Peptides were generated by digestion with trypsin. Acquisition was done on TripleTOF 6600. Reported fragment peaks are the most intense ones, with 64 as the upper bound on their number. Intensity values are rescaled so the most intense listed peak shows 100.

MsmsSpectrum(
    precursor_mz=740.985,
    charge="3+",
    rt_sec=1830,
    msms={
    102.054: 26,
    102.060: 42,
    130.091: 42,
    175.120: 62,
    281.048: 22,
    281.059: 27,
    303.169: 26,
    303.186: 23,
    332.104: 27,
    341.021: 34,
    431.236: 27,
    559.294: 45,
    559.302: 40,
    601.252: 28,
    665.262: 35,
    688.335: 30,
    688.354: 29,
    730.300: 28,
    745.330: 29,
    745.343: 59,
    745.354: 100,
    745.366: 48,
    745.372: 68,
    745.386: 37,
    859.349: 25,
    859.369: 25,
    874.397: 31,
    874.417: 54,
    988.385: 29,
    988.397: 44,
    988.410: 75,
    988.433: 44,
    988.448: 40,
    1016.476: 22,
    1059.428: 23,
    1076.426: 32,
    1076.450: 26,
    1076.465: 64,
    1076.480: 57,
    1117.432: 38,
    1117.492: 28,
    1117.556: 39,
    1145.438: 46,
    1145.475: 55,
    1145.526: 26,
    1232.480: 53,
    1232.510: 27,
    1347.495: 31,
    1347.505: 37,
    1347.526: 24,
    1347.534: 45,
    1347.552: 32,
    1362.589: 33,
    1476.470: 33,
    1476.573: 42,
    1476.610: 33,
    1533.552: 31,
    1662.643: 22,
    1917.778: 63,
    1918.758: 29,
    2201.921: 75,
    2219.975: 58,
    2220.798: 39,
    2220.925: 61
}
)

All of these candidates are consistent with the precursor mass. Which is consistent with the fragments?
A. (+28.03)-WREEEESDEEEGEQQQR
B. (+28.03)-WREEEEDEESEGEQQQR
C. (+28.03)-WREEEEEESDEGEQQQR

C

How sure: high, 90%
Fragment ions: 102.054 [imm. E]; 175.120 [y1]; 431.236 [y3]; 559.294 [y4]; 665.262 [b10-H2O++]; 688.335 [y5]; 745.354 [y6]; 874.397 [y7]; 1059.428 [y9-NH3]; 1076.465 [y9]; 1145.475 [b8]; 1232.510 [b9]; 1347.534 [b10]; 1476.573 [b11]; 1662.643 [b13]; 1918.758 [b15]; 2220.925 [p]